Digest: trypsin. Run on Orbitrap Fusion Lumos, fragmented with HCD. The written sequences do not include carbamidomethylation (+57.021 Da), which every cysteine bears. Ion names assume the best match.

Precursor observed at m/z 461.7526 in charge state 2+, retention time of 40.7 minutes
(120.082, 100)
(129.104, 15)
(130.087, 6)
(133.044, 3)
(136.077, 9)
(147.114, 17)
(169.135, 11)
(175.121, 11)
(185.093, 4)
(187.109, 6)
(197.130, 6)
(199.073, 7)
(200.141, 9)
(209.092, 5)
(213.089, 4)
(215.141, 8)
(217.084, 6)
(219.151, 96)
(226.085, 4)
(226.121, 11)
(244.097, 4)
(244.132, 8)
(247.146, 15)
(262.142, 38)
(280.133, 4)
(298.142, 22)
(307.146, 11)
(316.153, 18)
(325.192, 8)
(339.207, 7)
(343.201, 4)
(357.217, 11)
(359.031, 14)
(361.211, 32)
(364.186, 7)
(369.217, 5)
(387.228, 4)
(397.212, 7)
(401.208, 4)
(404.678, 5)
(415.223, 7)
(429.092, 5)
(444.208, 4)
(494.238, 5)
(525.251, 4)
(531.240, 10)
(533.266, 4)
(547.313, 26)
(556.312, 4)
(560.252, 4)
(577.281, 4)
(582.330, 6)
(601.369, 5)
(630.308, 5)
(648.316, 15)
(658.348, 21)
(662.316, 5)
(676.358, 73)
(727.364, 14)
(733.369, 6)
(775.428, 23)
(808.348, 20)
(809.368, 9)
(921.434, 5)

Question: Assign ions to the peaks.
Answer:
147.114	y1 +K
262.142	y2 +D
361.211	y3 +V
547.313	y5 +SV
676.358	y6 +E
775.428	y7 +V
247.146	b2 +FV
129.104	y1-H2O
130.087	y1-NH3
244.132	y2-H2O
343.201	y3-H2O
658.348	y6-H2O
219.151	a2
187.109	int(SV)
199.073	int(ES-H2O)
217.084	int(ES)
298.142	int(VES-H2O)
316.153	int(VES)
401.208	int(SVVD)
415.223	int(VESV)
120.082	immonium F

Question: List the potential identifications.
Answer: {"FVESVVDK": "very high, 99%"}

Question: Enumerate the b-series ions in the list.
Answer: b2.